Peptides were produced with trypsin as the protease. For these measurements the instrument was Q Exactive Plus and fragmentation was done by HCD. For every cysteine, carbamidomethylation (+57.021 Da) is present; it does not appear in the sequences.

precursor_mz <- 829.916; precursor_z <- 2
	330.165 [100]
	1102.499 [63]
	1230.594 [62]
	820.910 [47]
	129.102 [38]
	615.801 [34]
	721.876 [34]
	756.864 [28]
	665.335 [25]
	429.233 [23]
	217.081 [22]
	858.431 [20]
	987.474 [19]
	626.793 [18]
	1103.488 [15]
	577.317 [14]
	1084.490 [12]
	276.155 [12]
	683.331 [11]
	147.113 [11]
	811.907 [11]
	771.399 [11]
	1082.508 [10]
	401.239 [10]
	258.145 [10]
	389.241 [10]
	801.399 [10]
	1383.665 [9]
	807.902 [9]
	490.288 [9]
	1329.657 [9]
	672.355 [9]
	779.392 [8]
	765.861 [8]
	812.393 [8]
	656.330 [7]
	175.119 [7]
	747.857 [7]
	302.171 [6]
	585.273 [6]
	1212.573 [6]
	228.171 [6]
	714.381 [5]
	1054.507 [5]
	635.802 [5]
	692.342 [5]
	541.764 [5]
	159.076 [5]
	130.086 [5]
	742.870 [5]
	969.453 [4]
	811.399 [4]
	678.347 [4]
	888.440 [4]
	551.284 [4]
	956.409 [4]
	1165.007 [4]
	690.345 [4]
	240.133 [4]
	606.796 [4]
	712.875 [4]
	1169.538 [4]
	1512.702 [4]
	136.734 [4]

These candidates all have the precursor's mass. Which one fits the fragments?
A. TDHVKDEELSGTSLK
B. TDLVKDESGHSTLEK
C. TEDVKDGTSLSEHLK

B, sequence TDLVKDESGHSTLEK. How many b and y ions does each candidate match? 6 for A, 31 for B and 4 for C.

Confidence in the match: 99%
Assignments: 330.165 -> b_3, 1102.499 -> y_10, 1230.594 -> y_11, 820.910 -> parent-18^2, 129.102 -> y_1-18, 615.801 -> y_11^2, 721.876 -> y_13^2, 756.864 -> b_14^2, 665.335 -> y_12^2, 429.233 -> b_4, 217.081 -> b_2, 858.431 -> y_8, 987.474 -> y_9, 626.793 -> b_12-18^2, 577.317 -> y_5, 1084.490 -> y_10-18, 276.155 -> y_2, 683.331 -> b_13-18^2, 147.113 -> y_1, 771.399 -> y_7, 1082.508 -> b_10, 401.239 -> a_4, 258.145 -> y_2-18, 389.241 -> y_3, 801.399 -> b_7, 1383.665 -> b_13, 490.288 -> y_4, 1329.657 -> y_12, 672.355 -> b_6, 779.392 -> y_14^2, 656.330 -> y_12-18^2, 747.857 -> b_14-18^2, 302.171 -> a_3, 585.273 -> b_11^2, 1212.573 -> y_11-18, 228.171 -> internal-VK, 714.381 -> y_6, 635.802 -> b_12^2, 692.342 -> b_13^2, 541.764 -> b_10^2, 130.086 -> y_1-17, 969.453 -> y_9-18, 888.440 -> b_8, 606.796 -> y_11-18^2, 712.875 -> y_13-18^2, 1169.538 -> b_11, 1512.702 -> b_14